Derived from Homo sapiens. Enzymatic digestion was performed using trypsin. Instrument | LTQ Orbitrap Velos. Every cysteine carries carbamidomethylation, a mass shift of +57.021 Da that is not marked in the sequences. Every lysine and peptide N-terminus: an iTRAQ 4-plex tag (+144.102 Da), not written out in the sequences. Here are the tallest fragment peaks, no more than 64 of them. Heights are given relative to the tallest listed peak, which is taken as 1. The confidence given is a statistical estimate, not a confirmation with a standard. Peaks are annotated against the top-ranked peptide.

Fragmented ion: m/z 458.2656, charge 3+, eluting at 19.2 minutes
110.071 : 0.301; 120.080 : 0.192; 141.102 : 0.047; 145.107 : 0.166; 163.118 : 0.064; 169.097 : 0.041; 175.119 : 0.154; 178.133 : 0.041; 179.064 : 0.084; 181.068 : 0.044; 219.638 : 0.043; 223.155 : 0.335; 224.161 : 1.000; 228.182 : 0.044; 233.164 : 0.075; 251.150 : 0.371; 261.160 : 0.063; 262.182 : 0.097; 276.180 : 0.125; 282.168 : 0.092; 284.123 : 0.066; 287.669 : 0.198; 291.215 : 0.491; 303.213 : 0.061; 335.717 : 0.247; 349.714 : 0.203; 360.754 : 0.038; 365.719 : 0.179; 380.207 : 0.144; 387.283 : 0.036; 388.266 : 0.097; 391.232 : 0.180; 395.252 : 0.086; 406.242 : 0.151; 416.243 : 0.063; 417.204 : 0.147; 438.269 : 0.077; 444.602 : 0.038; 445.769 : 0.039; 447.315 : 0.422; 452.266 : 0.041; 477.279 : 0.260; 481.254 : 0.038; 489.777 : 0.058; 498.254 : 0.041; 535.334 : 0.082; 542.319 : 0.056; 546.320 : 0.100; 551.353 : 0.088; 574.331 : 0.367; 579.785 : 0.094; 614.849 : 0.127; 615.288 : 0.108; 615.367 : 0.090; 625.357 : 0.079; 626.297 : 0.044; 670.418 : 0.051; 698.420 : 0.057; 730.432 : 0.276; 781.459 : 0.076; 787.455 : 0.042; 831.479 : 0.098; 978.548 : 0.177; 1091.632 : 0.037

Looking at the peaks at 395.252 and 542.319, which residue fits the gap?
The difference is 147.067, which corresponds to phenylalanine (F), residue mass 147.068.

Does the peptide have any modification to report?
No, nothing to report.

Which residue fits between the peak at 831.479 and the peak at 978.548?
Between the peaks lies a gap of 147.069, matching phenylalanine (F), for which the residue mass is 147.068.

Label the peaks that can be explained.
m/z 175.12: y1 +R
m/z 447.32: y2 +K
m/z 224.16: y2++
m/z 730.43: y5 +PAD
m/z 365.72: y5++
m/z 831.48: y6 +T
m/z 416.24: y6++
m/z 978.55: y7 +F
m/z 489.78: y7++
m/z 1091.63: y8 +L
m/z 546.32: y8++
m/z 282.17: b1 +H
m/z 395.25: b2 +L
m/z 542.32: b3 +F
m/z 615.37: y4-H2O
m/z 625.36: b4-H2O
m/z 452.27: prec-H2O+++
m/z 284.12: PAD internal
m/z 110.07: imm H
m/z 120.08: imm F
m/z 145.11: tag ion

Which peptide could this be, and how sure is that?
HLFTPADKR
Est. probability: 0.98
Alternative assignments: n/a

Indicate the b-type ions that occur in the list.
b1, b2 and b3.

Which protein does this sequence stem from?
Exosome complex exonuclease RRP44 (DIS3, Q9Y2L1), residues 371 to 379.

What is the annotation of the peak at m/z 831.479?
The peak at m/z 831.479 is the ion y6, which here means the last 6 residues (TPADKR), charge 1+.

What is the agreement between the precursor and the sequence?
The theoretical m/z is 458.2695, which gives an error of -8.5 ppm.